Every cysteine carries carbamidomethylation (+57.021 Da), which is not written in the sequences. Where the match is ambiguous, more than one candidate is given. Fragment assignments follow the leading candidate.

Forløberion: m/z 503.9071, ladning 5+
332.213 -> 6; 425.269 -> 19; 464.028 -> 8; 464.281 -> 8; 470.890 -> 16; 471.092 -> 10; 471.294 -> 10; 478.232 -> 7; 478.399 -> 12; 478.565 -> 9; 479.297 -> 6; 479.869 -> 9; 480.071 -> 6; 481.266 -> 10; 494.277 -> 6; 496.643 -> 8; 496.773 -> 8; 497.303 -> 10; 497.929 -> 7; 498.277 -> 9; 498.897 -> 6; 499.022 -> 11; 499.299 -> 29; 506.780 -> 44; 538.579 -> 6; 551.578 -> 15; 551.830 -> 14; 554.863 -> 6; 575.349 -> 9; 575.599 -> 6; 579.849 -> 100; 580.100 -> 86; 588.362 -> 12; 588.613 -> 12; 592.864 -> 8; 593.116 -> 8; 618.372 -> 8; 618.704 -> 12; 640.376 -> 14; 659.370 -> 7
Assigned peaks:
479.297 y(4)
332.213 y(6)++ +AI
464.281 b(9)++
618.372 b(18)+++
575.349 y(5)-NH3
640.376 b(13)-H2O++
618.704 b(18)+++ iso1
Top hit: AKIAKGEKTGGQKDKAIKAIGKKF (tentative, 60%)
Neutral mass: 2514.499 Da

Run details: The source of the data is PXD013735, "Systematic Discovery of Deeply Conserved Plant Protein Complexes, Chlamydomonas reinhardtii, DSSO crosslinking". The biological material was derived from Chlamydomonas reinhardtii. Conditions of this sample: run type: fraction series; strain: UTEX 90; material: whole-cell native extract; treatment: DSSO crosslinking (0.5 mM, 1 hour); extract: size exclusion chromatography fraction of native extract; fraction: SEC fraction 15. Digestion: chymotrypsin. Instrument: Orbitrap Fusion Lumos, CID.